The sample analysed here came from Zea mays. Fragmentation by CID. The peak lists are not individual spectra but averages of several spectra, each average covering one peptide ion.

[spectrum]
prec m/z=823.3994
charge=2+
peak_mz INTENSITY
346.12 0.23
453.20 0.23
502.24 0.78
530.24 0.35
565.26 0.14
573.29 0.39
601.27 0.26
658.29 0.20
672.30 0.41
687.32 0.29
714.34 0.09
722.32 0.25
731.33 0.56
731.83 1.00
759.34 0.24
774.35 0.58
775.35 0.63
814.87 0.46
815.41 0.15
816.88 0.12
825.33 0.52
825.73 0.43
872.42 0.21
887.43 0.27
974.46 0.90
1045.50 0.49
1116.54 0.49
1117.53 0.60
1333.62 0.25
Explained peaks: y(4) 502.24 | y(5) +A 573.29 | y(6) +N 687.32 | y(7) +S 774.35 | y(8) +I 887.43 | y(9) +S 974.46 | y(10) +A 1045.50 | y(11) +A 1116.54 | y(14)(2+) +EN[Deamidated]T 731.33 | b(5) 530.24 | b(6) +A 601.27 | b(7) +A 672.30 | b(8) +S 759.34 | b(9) +I 872.42 | y(13)-NH3(2+) 658.29 | y(14)-H2O(2+) 722.32 | precursor-NH3(2+) 814.87 | int(EN[Deamidated]T) 346.12 | y(14)(2+)+i 731.83 | y(11)+i 1117.53
Ranked matches: {"AIEN[Deamidated]TAASISNAPEEK": "99%"}
Modifications: deamidation on N4; Share of listed intensity explained: 78%; Backbone bonds with an ion: 9 of 15